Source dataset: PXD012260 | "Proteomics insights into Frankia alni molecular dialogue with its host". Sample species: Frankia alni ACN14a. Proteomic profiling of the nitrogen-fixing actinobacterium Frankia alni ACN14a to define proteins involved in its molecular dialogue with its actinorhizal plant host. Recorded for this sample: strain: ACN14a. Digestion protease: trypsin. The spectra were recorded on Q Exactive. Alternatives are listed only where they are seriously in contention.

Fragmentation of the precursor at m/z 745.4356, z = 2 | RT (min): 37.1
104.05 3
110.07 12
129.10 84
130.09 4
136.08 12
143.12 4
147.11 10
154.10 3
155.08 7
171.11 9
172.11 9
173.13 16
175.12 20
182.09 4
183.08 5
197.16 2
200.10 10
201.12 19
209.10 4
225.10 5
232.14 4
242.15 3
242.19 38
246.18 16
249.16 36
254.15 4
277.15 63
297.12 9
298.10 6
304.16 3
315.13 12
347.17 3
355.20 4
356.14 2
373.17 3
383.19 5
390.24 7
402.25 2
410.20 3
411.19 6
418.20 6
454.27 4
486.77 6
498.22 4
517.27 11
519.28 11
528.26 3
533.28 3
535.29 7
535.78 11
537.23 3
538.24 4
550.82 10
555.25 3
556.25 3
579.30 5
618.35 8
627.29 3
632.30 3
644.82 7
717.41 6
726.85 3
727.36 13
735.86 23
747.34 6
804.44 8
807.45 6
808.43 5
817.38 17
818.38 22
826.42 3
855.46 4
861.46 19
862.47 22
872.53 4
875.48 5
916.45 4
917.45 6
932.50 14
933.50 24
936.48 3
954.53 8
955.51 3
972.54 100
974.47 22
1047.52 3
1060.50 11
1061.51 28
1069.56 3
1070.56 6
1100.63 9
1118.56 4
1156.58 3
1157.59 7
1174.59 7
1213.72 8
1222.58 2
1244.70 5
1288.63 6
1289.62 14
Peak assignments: {"y1 +K": 147.11, "y2 +V": 246.18, "y5 +GTD": 519.28, "y6 +V": 618.35, "y7 +V": 717.41, "y8 +S": 804.44, "y9 +A": 875.48, "y10 +P": 972.54, "y10 2+": 486.77, "y11 +K": 1100.63, "y11 2+": 550.82, "y12 +L": 1213.72, "b2 +YL": 277.15, "b3 +L": 390.24, "b8": 872.53, "b12": 1244.70, "y1-H2O": 129.10, "y1-NH3": 130.09, "y10-H2O": 954.53, "y10-NH3": 955.51, "a2": 249.16, "internal PASV": 355.20, "internal VGTD": 373.17, "Imm-Y": 136.08}
Assignment: YLLKPASVVGTDVK - 99%
Precursor mass error: +1.0 ppm
Cleavages seen: 10 of 13
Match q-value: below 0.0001
Protein's organism: Frankia alni
Order not fixed by the main ion series: Y1-L2, G10-D12
Looks chimeric with: QADLSGVANDVAGDR (2+), giving y1 175.12, b2 200.10, b3 315.13, y3 347.17, y4 418.20, y5 517.27, y6 632.30, y8 817.38, y9 916.45, y11 1060.50